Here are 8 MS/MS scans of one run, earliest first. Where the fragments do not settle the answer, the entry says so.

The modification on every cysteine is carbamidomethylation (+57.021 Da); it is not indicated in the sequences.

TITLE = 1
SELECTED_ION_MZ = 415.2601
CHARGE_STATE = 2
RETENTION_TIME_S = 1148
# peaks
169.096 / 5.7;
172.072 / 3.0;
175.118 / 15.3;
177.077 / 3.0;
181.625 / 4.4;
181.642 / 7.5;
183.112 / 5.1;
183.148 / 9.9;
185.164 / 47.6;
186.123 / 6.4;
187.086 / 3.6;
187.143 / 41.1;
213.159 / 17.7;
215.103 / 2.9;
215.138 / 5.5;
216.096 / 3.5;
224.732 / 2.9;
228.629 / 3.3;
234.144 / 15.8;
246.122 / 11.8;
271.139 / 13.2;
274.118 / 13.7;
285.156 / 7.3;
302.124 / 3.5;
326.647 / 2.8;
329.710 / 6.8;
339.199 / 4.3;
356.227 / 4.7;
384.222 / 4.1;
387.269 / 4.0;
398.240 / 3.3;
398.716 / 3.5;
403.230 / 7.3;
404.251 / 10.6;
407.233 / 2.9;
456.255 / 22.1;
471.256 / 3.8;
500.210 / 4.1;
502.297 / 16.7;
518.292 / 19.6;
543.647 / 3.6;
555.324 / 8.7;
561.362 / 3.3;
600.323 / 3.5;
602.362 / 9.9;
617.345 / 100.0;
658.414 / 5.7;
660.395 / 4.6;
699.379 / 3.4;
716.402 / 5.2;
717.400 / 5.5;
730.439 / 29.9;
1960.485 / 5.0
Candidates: {"VLVNGLSK": "85%", "another sequence or form": "15%"}
Annotated peaks: [(234.144, "y2"), (404.251, "y4"), (518.292, "y5"), (730.439, "y7"), (213.159, "b2"), (600.323, "y6-NH3"), (185.164, "a2"), (271.139, "internal-VNG"), (285.156, "internal-NGL"), (384.222, "internal-LVNG")]

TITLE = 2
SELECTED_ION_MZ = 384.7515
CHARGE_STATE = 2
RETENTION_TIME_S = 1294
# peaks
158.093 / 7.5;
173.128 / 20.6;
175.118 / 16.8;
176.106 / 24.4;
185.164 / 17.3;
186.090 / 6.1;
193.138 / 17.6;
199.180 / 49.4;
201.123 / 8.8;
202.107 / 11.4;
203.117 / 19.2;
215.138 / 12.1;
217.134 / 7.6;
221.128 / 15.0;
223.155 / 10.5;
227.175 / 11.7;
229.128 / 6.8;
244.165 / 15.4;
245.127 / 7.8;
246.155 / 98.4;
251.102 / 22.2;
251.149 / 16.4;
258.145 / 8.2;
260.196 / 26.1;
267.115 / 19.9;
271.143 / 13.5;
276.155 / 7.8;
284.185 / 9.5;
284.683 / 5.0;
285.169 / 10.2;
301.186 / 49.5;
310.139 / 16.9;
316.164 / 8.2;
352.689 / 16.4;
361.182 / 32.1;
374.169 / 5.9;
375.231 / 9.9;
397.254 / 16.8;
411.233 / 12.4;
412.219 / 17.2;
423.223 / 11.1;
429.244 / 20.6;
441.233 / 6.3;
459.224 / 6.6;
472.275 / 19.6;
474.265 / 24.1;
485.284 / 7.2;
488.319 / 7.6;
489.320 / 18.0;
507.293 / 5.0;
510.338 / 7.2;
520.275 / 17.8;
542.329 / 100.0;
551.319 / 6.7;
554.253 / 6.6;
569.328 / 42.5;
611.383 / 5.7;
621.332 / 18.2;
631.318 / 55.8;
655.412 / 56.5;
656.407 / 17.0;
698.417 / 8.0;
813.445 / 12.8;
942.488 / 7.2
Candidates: {"LLIQGPK": "90%"}
Annotated peaks: [(244.165, "y2"), (301.186, "y3"), (429.244, "y4"), (542.329, "y5"), (655.412, "y6"), (227.175, "b2"), (411.233, "y4-H2O"), (412.219, "y4-NH3"), (199.180, "a2")]
Likely also present: VLEDSTIHIK [z=3] - y2 260.196, y3 397.254, y4 510.338, y5 611.383, y6 698.417, y7 813.445, y8 942.488

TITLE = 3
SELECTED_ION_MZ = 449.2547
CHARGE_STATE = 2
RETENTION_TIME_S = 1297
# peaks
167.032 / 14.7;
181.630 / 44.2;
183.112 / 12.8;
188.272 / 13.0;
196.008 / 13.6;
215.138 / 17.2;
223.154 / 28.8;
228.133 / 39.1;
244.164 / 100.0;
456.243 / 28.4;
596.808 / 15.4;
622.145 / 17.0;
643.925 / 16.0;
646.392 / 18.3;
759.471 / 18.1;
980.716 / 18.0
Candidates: {"LNLTPDPK": "65%", "another sequence or form": "35%"}
Annotated peaks: [(244.164, "y2"), (456.243, "y4"), (228.133, "b2"), (215.138, "internal-LT")]

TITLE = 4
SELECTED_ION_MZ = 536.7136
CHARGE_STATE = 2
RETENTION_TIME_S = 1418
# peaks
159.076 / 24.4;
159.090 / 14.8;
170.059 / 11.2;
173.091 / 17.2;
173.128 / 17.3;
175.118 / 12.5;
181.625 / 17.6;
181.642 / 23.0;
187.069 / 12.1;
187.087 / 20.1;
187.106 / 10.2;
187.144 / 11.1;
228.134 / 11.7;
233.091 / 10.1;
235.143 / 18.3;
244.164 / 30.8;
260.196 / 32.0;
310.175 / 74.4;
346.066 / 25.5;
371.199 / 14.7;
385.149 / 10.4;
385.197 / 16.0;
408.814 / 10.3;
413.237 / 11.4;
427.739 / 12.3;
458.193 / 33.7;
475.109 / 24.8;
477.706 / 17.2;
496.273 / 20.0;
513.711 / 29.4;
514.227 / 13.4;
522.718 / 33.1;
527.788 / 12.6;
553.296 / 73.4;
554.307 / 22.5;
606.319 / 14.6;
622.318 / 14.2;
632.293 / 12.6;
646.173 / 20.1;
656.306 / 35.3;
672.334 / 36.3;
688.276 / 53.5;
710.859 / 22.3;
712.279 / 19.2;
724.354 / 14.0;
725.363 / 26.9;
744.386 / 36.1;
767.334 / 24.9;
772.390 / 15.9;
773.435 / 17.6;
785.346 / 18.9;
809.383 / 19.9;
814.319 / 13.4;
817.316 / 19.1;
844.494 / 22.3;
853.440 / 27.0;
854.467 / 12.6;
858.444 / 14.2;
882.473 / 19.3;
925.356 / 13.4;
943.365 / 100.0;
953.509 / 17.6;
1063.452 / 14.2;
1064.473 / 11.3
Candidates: none found

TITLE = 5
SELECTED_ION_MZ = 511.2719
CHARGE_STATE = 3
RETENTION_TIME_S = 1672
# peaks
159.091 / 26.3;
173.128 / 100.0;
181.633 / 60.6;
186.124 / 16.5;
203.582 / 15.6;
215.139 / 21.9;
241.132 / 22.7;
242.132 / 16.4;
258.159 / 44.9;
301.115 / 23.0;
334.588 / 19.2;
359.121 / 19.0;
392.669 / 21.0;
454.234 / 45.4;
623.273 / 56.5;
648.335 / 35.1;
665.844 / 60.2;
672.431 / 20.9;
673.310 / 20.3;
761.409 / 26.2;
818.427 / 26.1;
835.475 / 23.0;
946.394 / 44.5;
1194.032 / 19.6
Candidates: unknown

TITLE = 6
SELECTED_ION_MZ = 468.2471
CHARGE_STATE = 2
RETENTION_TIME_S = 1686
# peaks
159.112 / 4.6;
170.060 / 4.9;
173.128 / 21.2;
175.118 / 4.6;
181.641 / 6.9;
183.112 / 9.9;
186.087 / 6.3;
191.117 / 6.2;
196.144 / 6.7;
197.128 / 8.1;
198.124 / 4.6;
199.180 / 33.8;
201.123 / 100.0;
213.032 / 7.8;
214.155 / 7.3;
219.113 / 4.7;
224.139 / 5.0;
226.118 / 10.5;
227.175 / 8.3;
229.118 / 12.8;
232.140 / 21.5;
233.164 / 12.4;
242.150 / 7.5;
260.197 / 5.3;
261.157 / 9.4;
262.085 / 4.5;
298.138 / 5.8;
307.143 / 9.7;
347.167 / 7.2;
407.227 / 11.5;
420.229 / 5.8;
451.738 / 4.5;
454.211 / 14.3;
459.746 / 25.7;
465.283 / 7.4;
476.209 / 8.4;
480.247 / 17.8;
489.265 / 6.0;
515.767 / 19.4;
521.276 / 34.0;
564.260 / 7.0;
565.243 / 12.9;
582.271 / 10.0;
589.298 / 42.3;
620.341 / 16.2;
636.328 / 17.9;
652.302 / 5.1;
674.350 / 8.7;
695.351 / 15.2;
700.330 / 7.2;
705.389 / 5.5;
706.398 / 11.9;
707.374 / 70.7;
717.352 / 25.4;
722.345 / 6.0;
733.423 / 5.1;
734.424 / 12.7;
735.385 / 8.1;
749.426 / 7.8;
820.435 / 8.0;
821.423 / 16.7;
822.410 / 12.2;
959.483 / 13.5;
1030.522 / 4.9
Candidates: {"DLSVTCIK": "85%", "another sequence or form": "15%"}
Annotated peaks: [(260.197, "y2"), (420.229, "y3"), (521.276, "y4"), (620.341, "y5"), (707.374, "y6"), (229.118, "b2"), (298.138, "b3-H2O"), (201.123, "a2")]

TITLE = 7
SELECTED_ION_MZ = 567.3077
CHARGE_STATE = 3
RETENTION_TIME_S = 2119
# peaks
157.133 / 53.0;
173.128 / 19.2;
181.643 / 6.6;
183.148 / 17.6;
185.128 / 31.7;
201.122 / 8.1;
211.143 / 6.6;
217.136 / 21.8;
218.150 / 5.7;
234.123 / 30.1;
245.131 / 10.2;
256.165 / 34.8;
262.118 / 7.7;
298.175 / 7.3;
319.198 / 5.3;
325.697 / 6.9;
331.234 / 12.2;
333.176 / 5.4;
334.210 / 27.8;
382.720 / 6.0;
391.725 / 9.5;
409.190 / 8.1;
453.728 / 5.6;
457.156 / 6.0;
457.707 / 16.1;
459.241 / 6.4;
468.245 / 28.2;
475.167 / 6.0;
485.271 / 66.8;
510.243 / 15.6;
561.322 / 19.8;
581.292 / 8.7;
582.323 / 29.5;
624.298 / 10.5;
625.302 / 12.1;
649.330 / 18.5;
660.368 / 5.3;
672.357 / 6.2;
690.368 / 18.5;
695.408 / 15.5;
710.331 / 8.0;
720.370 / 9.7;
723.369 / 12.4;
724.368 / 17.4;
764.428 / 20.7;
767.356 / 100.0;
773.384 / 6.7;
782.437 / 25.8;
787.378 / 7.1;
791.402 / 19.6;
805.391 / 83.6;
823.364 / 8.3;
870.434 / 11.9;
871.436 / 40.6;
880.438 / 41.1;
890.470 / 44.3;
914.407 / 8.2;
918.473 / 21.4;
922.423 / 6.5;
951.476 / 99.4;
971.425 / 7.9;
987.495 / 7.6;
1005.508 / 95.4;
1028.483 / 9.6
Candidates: no reliable match

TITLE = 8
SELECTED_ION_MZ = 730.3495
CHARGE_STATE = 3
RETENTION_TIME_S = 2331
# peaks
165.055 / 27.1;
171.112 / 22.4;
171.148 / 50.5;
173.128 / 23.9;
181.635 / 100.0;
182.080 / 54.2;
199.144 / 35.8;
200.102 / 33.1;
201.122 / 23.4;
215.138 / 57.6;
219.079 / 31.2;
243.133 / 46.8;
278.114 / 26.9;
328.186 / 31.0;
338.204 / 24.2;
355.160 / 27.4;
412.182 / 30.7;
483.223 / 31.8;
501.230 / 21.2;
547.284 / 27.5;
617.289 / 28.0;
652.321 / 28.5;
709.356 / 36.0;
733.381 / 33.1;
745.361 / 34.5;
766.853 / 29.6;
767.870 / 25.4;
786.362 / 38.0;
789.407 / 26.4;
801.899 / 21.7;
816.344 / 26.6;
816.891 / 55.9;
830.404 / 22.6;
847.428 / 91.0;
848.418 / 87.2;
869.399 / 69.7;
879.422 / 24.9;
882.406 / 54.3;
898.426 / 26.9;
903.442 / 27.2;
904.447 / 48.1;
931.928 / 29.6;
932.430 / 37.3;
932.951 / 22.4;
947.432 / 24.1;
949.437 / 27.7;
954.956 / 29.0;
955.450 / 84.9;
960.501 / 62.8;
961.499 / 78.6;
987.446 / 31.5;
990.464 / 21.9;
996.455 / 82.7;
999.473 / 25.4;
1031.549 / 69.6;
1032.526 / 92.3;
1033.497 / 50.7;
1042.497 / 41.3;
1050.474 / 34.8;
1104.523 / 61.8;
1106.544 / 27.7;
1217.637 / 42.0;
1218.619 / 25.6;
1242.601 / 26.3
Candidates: no reliable match

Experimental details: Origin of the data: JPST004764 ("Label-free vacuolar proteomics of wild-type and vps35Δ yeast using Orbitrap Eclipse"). Derived from Saccharomyces cerevisiae. The study asks which proteins, especially retromer cargoes, accumulate in the vacuole when the retromer subunit Vps35 is missing. Vacuoles were isolated from wild-type and vps35 deletion budding yeast grown to stationary phase and compared by label-free proteomics. Sample details: strain: BY4741; material: isolated vacuoles; genotype: vps35 deletion; time: stationary phase. Protein digestion was performed with trypsin. The instrument was Orbitrap Eclipse, and the fragmentation method was HCD.